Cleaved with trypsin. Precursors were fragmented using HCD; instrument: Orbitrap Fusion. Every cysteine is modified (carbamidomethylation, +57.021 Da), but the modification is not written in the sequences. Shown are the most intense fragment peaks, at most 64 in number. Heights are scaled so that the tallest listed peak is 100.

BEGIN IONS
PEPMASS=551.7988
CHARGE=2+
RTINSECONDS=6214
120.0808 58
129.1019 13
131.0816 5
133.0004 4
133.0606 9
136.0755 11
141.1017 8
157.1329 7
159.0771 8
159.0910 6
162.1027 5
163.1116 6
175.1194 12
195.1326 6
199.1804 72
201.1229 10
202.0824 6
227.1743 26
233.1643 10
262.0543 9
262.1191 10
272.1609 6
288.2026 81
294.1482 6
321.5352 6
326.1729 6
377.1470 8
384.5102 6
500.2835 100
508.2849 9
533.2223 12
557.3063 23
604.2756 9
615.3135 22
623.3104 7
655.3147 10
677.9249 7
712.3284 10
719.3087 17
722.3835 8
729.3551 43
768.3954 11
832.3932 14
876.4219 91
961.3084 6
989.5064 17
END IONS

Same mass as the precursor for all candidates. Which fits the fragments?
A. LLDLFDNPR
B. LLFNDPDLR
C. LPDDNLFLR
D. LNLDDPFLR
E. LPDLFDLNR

It is B, LLFNDPDLR. b and y ion matches: 4 for A, 8 for B, 4 for C, 3 for D and 3 for E.

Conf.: firm
Matched peaks: y1 at 175.1194, y2 at 288.2026, y4 at 500.2835, y5 at 615.3135, y6 at 729.3551, y7 at 876.4219, y8 at 989.5064, b2 at 227.1743, y6-17 at 712.3284, a2 at 199.1804, internal-FN at 262.1191, internal-PDL at 326.1729, internal-FND at 377.1470, F immonium at 120.0808